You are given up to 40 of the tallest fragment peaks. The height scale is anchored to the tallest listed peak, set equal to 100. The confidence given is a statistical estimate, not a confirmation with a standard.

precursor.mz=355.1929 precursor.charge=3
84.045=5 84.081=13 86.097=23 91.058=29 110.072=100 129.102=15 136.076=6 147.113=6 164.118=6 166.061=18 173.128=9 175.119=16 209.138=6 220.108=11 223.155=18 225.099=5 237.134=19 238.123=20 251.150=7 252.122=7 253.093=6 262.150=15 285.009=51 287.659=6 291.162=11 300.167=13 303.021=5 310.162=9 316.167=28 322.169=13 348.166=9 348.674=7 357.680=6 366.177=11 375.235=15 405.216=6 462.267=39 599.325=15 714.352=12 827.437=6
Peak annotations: 175.119: y1 +R | 262.150: y2 +S | 375.235: y3 +L | 462.267: y4 +S | 599.325: y5 +H | 300.167: y5^2 | 714.352: y6 +D | 357.680: y6^2 | 827.437: y7 +I | 322.169: y8^3 +H | 237.134: b2 +VH | 291.162: y5-H2O^2 | 348.674: y6-H2O^2 | 405.216: y7-H2O^2 | 209.138: a2 | 223.155: int. HI-CO | 225.099: int. HS | 251.150: int. HI | 253.093: int. DH | 366.177: int. HID | 86.097: L/I immonium | 110.072: H immonium
Sequence: VHIDHSLSR 99%
Mods: none
Molecular formula: C45H74N16O14
Monoisotopic mass: 1062.5570 Da
Error: -0.2 ppm
Intensity explained: 59%
Species: Dreissena polymorpha
Order taken from the database: none

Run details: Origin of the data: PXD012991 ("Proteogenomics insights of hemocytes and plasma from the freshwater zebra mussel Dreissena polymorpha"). This one is from Dreissena polymorpha. Protein cleavage by trypsin. Instrument for these spectra: Q Exactive.